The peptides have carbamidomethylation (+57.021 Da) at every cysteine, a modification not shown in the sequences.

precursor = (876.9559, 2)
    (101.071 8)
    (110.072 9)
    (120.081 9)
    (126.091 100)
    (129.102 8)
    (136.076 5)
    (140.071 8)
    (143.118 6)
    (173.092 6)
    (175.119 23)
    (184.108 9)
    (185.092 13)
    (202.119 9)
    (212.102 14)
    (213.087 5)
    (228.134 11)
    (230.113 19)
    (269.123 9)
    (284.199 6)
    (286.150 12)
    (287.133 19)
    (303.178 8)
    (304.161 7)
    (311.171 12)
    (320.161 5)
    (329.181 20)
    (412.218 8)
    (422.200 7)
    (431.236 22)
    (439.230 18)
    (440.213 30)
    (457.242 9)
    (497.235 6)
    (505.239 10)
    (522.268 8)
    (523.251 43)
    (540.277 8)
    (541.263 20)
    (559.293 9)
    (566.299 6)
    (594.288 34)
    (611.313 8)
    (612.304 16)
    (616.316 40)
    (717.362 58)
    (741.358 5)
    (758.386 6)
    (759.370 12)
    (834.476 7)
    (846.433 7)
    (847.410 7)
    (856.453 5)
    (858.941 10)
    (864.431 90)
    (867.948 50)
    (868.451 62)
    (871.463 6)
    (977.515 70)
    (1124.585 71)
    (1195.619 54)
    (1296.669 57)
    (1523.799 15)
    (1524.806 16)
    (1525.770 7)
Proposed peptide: QTGK[Acetyl]TAFLFTGQGAQR
Est. probability: 99%
Also possible: none found
Precursor error: +1.0 ppm | Share of listed intensity explained: 82% | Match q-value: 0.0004
Fragment assignments:
- 175.12: y1
- 303.18: y2
- 431.24: y4
- 559.29: y5
- 616.32: y6
- 717.36: y7
- 864.43: y8
- 977.52: y9
- 1124.59: y10
- 1195.62: y11
- 1296.67: y12
- 1523.80: y14
- 230.11: b2
- 287.13: b3
- 457.24: b4
- 286.15: y2-17
- 847.41: y8-17
- 212.10: b2-18
- 213.09: b2-17
- 269.12: b3-18
- 439.23: b4-18
- 440.21: b4-17
- 540.28: b5-18
- 541.26: b5-17
- 611.31: b6-18
- 612.30: b6-17
- 758.39: b7-18
- 759.37: b7-17
- 871.46: b8-18
- 101.07: a1
- 202.12: a2
- 867.95: precursor-18^2
- 173.09: int(TA)
- 228.13: int(GK[Acetyl])
- 311.17: int(TGK[Acetyl]-18)
- 320.16: int(TAF)
- 329.18: int(TGK[Acetyl])
- 120.08: F immonium
- 126.09: K(ac)-17 immonium
- 143.12: K(ac) immonium
- 868.45: precursor-18^2 13C
- 1524.81: y14 13C

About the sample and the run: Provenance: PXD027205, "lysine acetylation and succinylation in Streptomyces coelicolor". Species sampled: Streptomyces coelicolor. The study maps lysine acetylation and succinylation in Streptomyces coelicolor and tests how deleting the sirtuin-type deacylases CobB1 and CobB2 changes them. Wild type was profiled for the acetylome, and wild type, ∆SccobB1 and ∆SccobB2 were quantified in three biological replicates after antibody enrichment of acetylated or succinylated peptides. Digestion: trypsin. Spectra from Q Exactive HF-X, fragmentation method HCD.